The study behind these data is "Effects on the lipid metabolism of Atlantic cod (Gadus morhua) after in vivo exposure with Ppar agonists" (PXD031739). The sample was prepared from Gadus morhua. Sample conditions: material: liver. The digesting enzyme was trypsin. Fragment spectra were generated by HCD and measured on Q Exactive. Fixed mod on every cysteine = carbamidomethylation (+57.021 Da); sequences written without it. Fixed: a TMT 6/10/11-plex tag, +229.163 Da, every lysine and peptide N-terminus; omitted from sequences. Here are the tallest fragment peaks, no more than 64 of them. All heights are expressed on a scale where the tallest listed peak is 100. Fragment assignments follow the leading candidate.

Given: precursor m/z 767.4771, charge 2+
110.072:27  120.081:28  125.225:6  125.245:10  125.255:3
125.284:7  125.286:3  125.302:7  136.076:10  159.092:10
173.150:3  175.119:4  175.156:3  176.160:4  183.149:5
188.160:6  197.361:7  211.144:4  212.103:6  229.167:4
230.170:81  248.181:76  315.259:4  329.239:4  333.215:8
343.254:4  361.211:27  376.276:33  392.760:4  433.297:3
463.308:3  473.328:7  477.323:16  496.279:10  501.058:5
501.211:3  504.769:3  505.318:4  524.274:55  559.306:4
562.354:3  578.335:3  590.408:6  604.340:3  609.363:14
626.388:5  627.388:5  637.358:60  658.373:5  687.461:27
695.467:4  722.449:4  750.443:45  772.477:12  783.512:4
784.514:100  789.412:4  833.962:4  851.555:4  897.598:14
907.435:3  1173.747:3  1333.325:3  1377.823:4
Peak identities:
| m/z | ion |
|---|---|
| 136.076 | imm(Y) |
| 183.149 | internal LP-CO |
| 211.144 | internal LP |
| 230.170 | cleaved tag |
| 333.215 | a1 |
| 361.211 | b1 |
| 376.276 | y1 |
| 392.760 | y5²⁺ |
| 477.323 | y2 |
| 496.279 | a2 |
| 524.274 | b2 |
| 590.408 | y3 |
| 609.363 | a3 |
| 637.358 | b3 |
| 687.461 | y4 |
| 722.449 | a4 |
| 750.443 | b4 |
| 784.514 | y5 |
| 897.598 | y6 |
| 1173.747 | y8 |
Peptide matches: {"MYILPPLTK": 0.99}
Modifications: only the fixed ones
Molecular formula: C68[13C]8H126N12[15N]2O16S
Precursor mass error: -0.6 ppm
Explained intensity: 62%
Cleavages seen: 8 of 8
Protein match: XPG N-terminal domain-containing protein (A0A8C5BFX9)
Position in protein: 112-120
Protein's organism: Gadus morhua
Residues the ladder does not order: none